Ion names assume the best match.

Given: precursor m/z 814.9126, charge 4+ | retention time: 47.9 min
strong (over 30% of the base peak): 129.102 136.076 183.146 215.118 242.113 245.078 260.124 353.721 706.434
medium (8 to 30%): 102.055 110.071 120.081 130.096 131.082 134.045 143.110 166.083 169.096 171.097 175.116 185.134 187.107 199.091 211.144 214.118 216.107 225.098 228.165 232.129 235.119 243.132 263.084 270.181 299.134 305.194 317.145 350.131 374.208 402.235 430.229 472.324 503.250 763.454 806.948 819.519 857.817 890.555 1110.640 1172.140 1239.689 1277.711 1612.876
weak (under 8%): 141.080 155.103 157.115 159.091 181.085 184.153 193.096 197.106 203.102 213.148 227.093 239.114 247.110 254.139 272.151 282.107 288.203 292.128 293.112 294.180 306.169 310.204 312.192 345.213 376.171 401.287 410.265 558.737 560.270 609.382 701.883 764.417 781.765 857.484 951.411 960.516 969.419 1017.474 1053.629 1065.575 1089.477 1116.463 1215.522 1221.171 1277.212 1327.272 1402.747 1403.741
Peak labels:
- y1, 175.116
- y2, 288.203
- y3, 401.287
- y4, 472.324
- y5, 609.382
- y5++, 305.194
- y6, 706.434
- y6++, 353.721
- y7, 819.519
- y7++, 410.265
- y8, 890.555
- y9, 1053.629
- y10, 1110.640
- y11, 1239.689
- y12, 1402.747
- y12++, 701.883
- y14, 1612.876
- y14++, 806.948
- b2, 260.124
- b3, 317.145
- b4, 430.229
- b2-H2O, 242.113
- b3-H2O, 299.134
- a1, 131.082
- a2, 232.129
- a4, 402.235
- PI internal, 211.144
- PH internal, 235.119
- TH internal, 239.114
- VM(ox) internal, 247.110
- GIV internal, 270.181
- GYA internal, 292.128
- YE internal, 293.112
- YEG internal, 350.131
- PIY internal, 374.208
- PIYE internal, 503.250
- PIYEG internal, 560.270
- E immonium, 102.055
- H immonium, 110.071
- Y immonium, 136.076
- y12 isotope, 1403.741
Peptide: (cam)-TTGIVM(ox)DSGDGVTHTVPIYEGYALPHAILR
Estimated confidence: more likely than not, 75%
Close rivals: something else (less likely, 25%)
Observed mass: 3255.621 Da

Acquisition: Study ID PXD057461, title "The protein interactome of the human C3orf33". Species of origin: Homo sapiens. Recorded for this sample: strain: U2OS; material: cells; genotype: stable expression of 3xFlag-tagged C3orf33; treatment: anti-Flag affinity purification; medium: DMEM high glucose with 10% FBS; extract: anti-Flag bead eluate (3xFlag peptide competition). The peptides result from digestion with trypsin. MS/MS acquired on Q Exactive.